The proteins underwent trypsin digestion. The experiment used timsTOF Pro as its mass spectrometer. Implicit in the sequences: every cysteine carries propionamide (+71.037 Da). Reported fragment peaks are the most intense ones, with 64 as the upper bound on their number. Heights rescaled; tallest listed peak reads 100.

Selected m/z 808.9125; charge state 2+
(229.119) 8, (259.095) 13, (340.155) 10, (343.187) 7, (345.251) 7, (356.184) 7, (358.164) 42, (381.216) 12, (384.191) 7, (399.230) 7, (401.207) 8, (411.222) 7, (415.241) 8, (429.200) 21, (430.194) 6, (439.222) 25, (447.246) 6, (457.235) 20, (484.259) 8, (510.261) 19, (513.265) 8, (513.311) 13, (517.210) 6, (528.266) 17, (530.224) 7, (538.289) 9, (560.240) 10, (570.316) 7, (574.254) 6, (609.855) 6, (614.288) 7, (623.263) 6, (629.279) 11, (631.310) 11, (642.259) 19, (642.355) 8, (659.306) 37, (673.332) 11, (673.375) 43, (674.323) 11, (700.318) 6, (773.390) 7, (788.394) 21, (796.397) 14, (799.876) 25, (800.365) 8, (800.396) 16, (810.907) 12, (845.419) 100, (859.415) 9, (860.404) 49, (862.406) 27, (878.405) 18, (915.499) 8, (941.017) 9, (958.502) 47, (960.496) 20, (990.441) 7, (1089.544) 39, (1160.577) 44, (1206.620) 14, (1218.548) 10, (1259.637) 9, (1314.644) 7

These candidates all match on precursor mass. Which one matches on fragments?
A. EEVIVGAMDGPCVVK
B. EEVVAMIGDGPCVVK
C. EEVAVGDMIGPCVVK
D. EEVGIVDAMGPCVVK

Answer: B

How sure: almost certain
Annotated peaks:
y8 845.419
y9 958.502
y11 1160.577
y6 673.375
b3 358.164
y10 1089.544
b6 659.306
b4-H2O 439.222
y7 788.394
b4 457.235
b5-H2O 510.261
b5 528.266
precursor-NH3²⁺ 800.396
b2 259.095
a6 631.310
b3-H2O 340.155
y12 1259.637
int(VAMI) 415.241
int(EV) 229.119
y3 345.251